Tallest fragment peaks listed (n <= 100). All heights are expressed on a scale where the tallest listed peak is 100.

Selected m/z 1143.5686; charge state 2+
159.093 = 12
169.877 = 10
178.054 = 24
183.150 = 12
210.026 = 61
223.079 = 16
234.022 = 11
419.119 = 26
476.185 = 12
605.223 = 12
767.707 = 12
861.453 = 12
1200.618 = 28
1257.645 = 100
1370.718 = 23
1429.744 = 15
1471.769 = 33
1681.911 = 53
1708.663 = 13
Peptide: SVC[Carbamidomethyl]EEPITLGPQGGLGQGMSIR - 0.90
Formula: C95H160N28O33S2 | Theoretical neutral mass: 2285.1144 Da | Error: +3.6 ppm | Matched intensity: 56% | Bond coverage: 7 of 21 | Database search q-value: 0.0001 | Measured neutral mass: 2285.123 Da | Order taken from the database: S1-E4, P6-I7, P11-G14, L15-R22
Matched peaks: 861.45 (y(8)+), 1200.62 (y(12)+), 1257.65 (y(13)+ +G), 1370.72 (y(14)+ +L), 1471.77 (y(15)+ +T), 1681.91 (y(17)+ +PI), 476.19 (b(4)+), 605.22 (b(5)+ +E)

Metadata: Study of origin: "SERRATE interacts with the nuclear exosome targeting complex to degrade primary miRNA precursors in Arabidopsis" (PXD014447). Organism of origin: Arabidopsis thaliana. Co-immunoprecipitation with tagged NEXT complex subunits (ZCCHC8A, ZCCHC8B, RBM7) and SERRATE from Arabidopsis flowers was used to identify interaction partners, compared with control IPs in wild-type Col-0. The study tests whether SERRATE recruits the nuclear exosome targeting complex to degrade primary miRNA precursors. Enzyme: trypsin. Instrument: Q Exactive.